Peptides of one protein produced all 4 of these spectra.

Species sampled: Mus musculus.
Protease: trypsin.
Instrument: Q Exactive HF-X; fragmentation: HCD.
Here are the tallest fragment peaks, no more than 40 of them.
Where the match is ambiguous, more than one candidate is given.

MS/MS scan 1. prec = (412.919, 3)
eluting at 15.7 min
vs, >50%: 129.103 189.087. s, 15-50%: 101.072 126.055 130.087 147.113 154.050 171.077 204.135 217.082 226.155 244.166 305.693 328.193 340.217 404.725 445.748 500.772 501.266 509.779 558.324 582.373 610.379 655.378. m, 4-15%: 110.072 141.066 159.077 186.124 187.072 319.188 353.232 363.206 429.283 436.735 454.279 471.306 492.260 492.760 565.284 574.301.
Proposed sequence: RPVTKPPAKDK
ID confidence: 0.99
Marked peaks: 129.103 y(1)-H2O, 558.324 y(5), 582.373 b(5), 328.193 y(6)++, 147.113 y(1), 655.378 y(6), 130.087 y(1)-NH3, 340.217 b(6)++, 454.279 b(4), 319.188 y(6)-H2O++, 353.232 b(3)

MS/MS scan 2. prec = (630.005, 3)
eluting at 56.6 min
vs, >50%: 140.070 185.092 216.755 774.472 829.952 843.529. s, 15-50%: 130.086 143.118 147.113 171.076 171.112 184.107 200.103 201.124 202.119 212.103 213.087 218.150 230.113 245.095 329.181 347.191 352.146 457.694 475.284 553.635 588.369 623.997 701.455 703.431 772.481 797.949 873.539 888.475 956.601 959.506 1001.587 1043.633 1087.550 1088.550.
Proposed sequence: QTPM(+15.99)YAHSIAALLKEAK
ID confidence: 0.99
Marked peaks: 829.952 y(15)++, 843.529 y(8), 797.949 y(15)-CH4SO++, 218.150 y(2), 147.113 y(1), 772.481 y(7), 457.694 b(8)-H2O++, 588.369 y(5), 623.997 prec-H2O+++, 230.113 b(2), 475.284 y(4), 202.119 a(2), 1043.633 y(10), 956.601 y(9), 212.103 b(2)-H2O, 130.086 y(1)-NH3, 553.635 y(15)+++, 701.455 y(6), 329.181 y(3)-H2O, 245.095 internal PM(+15.99), 213.087 b(2)-NH3, 201.124 y(2)-NH3, 347.191 y(3)

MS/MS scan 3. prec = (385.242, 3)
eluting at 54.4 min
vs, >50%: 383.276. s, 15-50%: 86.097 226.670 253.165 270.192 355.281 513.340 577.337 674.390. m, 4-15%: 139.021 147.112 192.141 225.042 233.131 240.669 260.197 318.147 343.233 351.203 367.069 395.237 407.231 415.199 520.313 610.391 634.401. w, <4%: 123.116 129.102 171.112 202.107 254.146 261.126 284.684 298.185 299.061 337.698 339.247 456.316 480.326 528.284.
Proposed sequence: IRLPPGIM(+15.99)IK
ID confidence: 0.99
Marked peaks: 383.276 b(3), 270.192 b(2), 577.337 y(5), 253.165 b(2)-NH3, 86.097 Imm-L/I, 674.390 y(6), 513.340 y(5)-CH4SO, 355.281 a(3), 610.391 y(6)-CH4SO, 407.231 y(3), 318.147 internal GIM(+15.99), 634.401 b(6), 343.233 y(3)-CH4SO, 192.141 b(3)++, 415.199 internal PGIM(+15.99), 260.197 y(2), 240.669 b(4)++, 520.313 y(4), 233.131 internal IM(+15.99)-CO, 147.112 y(1), 129.102 y(1)-H2O, 480.326 b(4), 456.316 y(4)-CH4SO, 171.112 internal GI, 528.284 internal PGIM(+15.99)I, 337.698 y(6)++, 261.126 internal IM(+15.99)

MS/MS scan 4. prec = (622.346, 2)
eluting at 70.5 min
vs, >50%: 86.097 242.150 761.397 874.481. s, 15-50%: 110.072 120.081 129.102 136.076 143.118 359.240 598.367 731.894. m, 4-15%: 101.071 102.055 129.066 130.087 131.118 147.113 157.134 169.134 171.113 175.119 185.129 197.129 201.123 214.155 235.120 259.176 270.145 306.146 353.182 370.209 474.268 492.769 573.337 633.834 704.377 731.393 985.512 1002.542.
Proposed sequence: GALQLGMVDIAR
ID confidence: 0.99
Marked peaks: 761.397 y(7), 86.097 Imm-L/I, 242.150 b(3), 874.481 y(8), 359.240 y(3), 143.118 internal LG-CO, 573.337 y(5), 704.377 y(6), 175.119 y(1), 1002.542 y(9), 370.209 b(4), 101.071 a(2), 474.268 y(4), 492.769 y(9)-H2O++, 353.182 b(4)-NH3, 985.512 y(9)-NH3, 157.134 internal AL-CO, 171.113 internal LG, 185.129 internal AL, 129.066 b(2), 214.155 a(3)

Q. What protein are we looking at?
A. HECT domain E3 ubiquitin protein ligase 4 (Hectd4, E9Q2E4).